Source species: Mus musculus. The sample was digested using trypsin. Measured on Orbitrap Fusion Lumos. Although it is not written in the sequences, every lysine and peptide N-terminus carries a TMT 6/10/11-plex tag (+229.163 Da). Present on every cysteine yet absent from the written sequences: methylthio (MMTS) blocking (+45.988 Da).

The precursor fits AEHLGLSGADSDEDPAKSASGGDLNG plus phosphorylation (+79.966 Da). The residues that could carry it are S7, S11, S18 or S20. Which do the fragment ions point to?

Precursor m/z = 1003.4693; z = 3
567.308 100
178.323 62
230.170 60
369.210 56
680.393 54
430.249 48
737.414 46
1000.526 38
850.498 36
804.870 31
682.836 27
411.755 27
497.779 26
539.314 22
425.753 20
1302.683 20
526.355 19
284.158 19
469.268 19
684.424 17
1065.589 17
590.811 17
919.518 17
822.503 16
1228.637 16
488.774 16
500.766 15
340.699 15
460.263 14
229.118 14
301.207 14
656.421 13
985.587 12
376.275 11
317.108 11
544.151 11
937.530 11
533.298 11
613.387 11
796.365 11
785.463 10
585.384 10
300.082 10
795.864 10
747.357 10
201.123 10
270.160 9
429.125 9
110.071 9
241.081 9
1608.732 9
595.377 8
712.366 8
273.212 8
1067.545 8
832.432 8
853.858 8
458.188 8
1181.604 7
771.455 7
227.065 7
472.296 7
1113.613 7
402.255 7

The answer is S11, corresponding to AEHLGLSGADS[+79.9663]DEDPAKSASGGDLNG. b7++ at 469.268, b8++ at 497.779 and b9 at 1065.589 will fit S11 but will not fit S7. ion(s): b14++ at 853.858 and y12 at 1302.683 | fits: S11 | does not fit: S18. Modification at S11 explains b14++ at 853.858 and y12 at 1302.683; modification at S20 does not.

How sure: 99%
Peak labels:
m/z 1302.68: y12
m/z 301.21: b1 +A
m/z 430.25: b2 +E
m/z 567.31: b3 +H
m/z 284.16: b3++
m/z 680.39: b4 +L
m/z 340.70: b4++
m/z 737.41: b5 +G
m/z 369.21: b5++
m/z 850.50: b6 +L
m/z 425.75: b6++
m/z 937.53: b7 +S
m/z 469.27: b7++
m/z 497.78: b8++ +G
m/z 1065.59: b9 +A
m/z 533.30: b9++
m/z 590.81: b10++ +D
m/z 853.86: b14++
m/z 458.19: y5-NH3
m/z 919.52: b7-H2O
m/z 460.26: b7-H2O++
m/z 488.77: b8-H2O++
m/z 682.84: b12-H3PO4++
m/z 747.36: b13-H3PO4++
m/z 1608.73: b14-H3PO4
m/z 804.87: b14-H3PO4++
m/z 1067.55: b17-H3PO4++
m/z 273.21: a1
m/z 402.26: a2
m/z 539.31: a3
m/z 822.50: a6
m/z 201.12: int(LS)
m/z 229.12: int(DL)
m/z 317.11: int(SGGD)
m/z 526.36: int(PAK)
m/z 613.39: int(PAKS)
m/z 684.42: int(PAKSA)
m/z 771.46: int(PAKSAS)
m/z 110.07: immonium H
m/z 230.17: tag ion